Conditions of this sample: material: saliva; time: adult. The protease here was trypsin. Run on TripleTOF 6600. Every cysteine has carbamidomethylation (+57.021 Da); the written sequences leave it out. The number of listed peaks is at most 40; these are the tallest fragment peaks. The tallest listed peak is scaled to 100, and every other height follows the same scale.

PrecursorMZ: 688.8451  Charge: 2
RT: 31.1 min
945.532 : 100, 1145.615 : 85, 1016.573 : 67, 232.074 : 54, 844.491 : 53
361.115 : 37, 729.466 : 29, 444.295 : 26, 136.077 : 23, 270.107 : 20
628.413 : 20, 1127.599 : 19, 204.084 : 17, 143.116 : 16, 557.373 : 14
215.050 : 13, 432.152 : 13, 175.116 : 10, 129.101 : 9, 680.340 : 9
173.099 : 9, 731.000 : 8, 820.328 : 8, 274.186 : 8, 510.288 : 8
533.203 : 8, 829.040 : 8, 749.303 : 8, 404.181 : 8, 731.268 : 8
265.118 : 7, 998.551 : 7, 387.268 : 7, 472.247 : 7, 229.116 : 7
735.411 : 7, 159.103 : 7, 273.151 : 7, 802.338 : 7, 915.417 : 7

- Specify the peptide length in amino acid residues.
  13 residues in total.

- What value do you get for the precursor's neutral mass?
  With 1.00728 as the proton mass, (m/z − 1.00728) × 2 = 1375.676 Da.

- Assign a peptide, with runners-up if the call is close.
  ACEATDTAIGLVR (confidence 99%)

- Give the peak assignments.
  y_1 at 175.116, a_2 at 204.084, b_2 at 232.074, y_2 at 274.186, b_3 at 361.115, y_3 at 387.268, b_4 at 432.152, y_4 at 444.295, b_5 at 533.203, y_5 at 557.373, y_6 at 628.413, prec-NH3(2+) at 680.340, y_7 at 729.466, b_7-H2O at 731.268, b_8 at 820.328, y_8 at 844.491, y_9 at 945.532, y_10-H2O at 998.551, y_10 at 1016.573, y_11-H2O at 1127.599, y_11 at 1145.615

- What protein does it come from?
  Phosphoglycerate mutase (A0A1Z5LD41), residues 178 to 190.

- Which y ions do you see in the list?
  y1, y2, y3, y4, y5, y6, y7, y8, y9, y10 and y11.